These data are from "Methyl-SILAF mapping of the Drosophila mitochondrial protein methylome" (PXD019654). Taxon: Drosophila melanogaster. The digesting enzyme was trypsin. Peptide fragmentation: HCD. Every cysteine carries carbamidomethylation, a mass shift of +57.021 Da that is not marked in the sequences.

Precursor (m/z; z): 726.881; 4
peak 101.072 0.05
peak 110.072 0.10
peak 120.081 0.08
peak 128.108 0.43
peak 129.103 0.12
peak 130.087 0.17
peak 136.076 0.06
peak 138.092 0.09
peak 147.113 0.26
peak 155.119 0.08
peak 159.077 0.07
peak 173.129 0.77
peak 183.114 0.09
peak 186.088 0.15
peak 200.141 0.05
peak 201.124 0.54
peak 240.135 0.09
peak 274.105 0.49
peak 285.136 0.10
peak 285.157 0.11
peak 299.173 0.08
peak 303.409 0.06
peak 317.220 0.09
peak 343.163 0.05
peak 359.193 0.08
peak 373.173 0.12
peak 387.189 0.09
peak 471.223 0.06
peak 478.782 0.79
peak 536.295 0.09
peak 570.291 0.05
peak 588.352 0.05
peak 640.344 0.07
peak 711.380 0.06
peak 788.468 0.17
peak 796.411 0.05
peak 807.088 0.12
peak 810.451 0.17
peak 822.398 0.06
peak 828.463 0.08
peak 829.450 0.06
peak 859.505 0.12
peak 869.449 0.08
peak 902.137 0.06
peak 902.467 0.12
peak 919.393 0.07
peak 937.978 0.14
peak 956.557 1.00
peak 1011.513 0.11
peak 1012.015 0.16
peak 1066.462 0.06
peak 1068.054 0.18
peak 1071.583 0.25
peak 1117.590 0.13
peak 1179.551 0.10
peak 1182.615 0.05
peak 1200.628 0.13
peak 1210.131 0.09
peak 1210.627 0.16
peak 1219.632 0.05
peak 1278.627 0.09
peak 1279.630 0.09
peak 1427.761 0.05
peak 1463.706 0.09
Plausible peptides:
#1 VTGDLGQVLFHFYNLEDPASIRDAVK (confidence 99%)
Matched intensity: 80%; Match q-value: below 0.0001; Measured neutral mass: 2903.495 Da; Residues the ladder does not order: V1-T2, G3-D4, G6-Q7, F12-Y13, N14-L15, S20-I21, R22-D23, A24-V25
Annotation:
peak 101.072 0.05 "imm Q"
peak 110.072 0.10 "imm H"
peak 120.081 0.08 "imm F"
peak 128.108 0.43 "?"
peak 129.103 0.12 "y1-H2O"
peak 130.087 0.17 "y1-NH3"
peak 136.076 0.06 "imm Y"
peak 138.092 0.09 "?"
peak 147.113 0.26 "y1"
peak 155.119 0.08 "?"
peak 159.077 0.07 "int TG"
peak 173.129 0.77 "a2"
peak 183.114 0.09 "b2-H2O"
peak 186.088 0.15 "int GQ"
peak 200.141 0.05 "?"
peak 201.124 0.54 "b2"
peak 240.135 0.09 "b3-H2O"
peak 274.105 0.49 "int TGD"
peak 285.136 0.10 "int FH"
peak 285.157 0.11 "int GQV"
peak 299.173 0.08 "int LGQ"
peak 303.409 0.06 "?"
peak 317.220 0.09 "y3"
peak 343.163 0.05 "int GDLG"
peak 359.193 0.08 "?"
peak 373.173 0.12 "b4"
peak 387.189 0.09 "int TGDL"
peak 471.223 0.06 "?"
peak 478.782 0.79 "y9(2+)"
peak 536.295 0.09 "y10(2+)"
peak 570.291 0.05 "?"
peak 588.352 0.05 "y5"
peak 640.344 0.07 "int PASIRD"
peak 711.380 0.06 "?"
peak 788.468 0.17 "y7"
peak 796.411 0.05 "?"
peak 807.088 0.12 "y21(3+)"
peak 810.451 0.17 "?"
peak 822.398 0.06 "?"
peak 828.463 0.08 "?"
peak 829.450 0.06 "?"
peak 859.505 0.12 "y8"
peak 869.449 0.08 "y15(2+)"
peak 902.137 0.06 "y24(3+)"
peak 902.467 0.12 "y24(3+) M+1"
peak 919.393 0.07 "?"
peak 937.978 0.14 "y16(2+)"
peak 956.557 1.00 "y9"
peak 1011.513 0.11 "y17(2+)"
peak 1012.015 0.16 "y17(2+) M+1"
peak 1066.462 0.06 "?"
peak 1068.054 0.18 "y18(2+)"
peak 1071.583 0.25 "y10"
peak 1117.590 0.13 "y19(2+)"
peak 1179.551 0.10 "?"
peak 1182.615 0.05 "y11-H2O"
peak 1200.628 0.13 "y11"
peak 1210.131 0.09 "y21(2+)"
peak 1210.627 0.16 "y21(2+) M+1"
peak 1219.632 0.05 "?"
peak 1278.627 0.09 "?"
peak 1279.630 0.09 "?"
peak 1427.761 0.05 "y13"
peak 1463.706 0.09 "?"